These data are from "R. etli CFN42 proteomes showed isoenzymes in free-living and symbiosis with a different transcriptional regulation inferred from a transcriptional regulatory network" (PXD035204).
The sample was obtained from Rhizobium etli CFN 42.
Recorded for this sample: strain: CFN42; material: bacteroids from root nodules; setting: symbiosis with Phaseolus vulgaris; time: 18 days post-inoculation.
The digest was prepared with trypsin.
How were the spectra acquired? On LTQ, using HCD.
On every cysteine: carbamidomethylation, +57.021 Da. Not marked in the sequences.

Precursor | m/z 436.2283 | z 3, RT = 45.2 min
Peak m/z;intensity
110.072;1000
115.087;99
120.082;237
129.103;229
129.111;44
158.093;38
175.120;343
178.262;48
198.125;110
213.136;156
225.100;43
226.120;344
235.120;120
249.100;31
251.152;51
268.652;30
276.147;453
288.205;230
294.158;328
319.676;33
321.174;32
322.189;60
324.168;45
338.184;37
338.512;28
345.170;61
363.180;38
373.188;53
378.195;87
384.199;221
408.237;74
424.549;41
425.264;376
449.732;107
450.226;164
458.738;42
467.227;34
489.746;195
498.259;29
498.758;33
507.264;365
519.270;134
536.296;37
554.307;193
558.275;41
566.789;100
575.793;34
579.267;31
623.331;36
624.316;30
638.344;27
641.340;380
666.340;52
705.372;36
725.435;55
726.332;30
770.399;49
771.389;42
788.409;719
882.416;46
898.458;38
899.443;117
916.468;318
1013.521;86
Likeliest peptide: GVHPQFSEHLR - 0.99
Modifications: none
Chemical formula: C58H87N19O16
Theoretical neutral mass: 1305.6578 Da
Intensity explained: 89%
Backbone bonds with an ion: 9 of 10
Protein match: Hypothetical conserved protein (RHE_CH01994, Q2K8Q7)
Species: Rhizobium etli
Precursor neutral mass: 1305.663 Da
Stretches of unproven order: G1-V2
Peaks accounted for: 110.072 Imm-H; 120.082 Imm-F; 129.103 a2; 158.093 y1-NH3; 175.120 y1; 198.125 int(PQ-CO); 213.136 y3²⁺; 226.120 int(PQ); 235.120 int(HP); 251.152 int(HL); 268.652 y4-H2O²⁺; 276.147 b3-H2O; 288.205 y2; 294.158 b3; 321.174 y5²⁺; 338.512 y8³⁺; 363.180 int(HPQ); 373.188 int(PQF); 384.199 y9³⁺; 408.237 y3-NH3; 425.264 y3; 449.732 y7-H2O²⁺; 450.226 y7-NH3²⁺; 458.738 y7²⁺; 467.227 int(SEHL); 498.259 y8-H2O²⁺; 498.758 y8-H2O²⁺ 13C; 507.264 y8²⁺; 519.270 b5; 536.296 y4-H2O; 554.307 y4; 558.275 b10-NH3²⁺; 566.789 b10²⁺; 575.793 y9²⁺; 623.331 y5-H2O; 624.316 y5-NH3; 638.344 a6; 641.340 y5; 666.340 b6; 770.399 y6-H2O; 771.389 y6-NH3; 788.409 y6; 882.416 b8; 898.458 y7-H2O; 899.443 y7-NH3; 916.468 y7; 1013.521 y8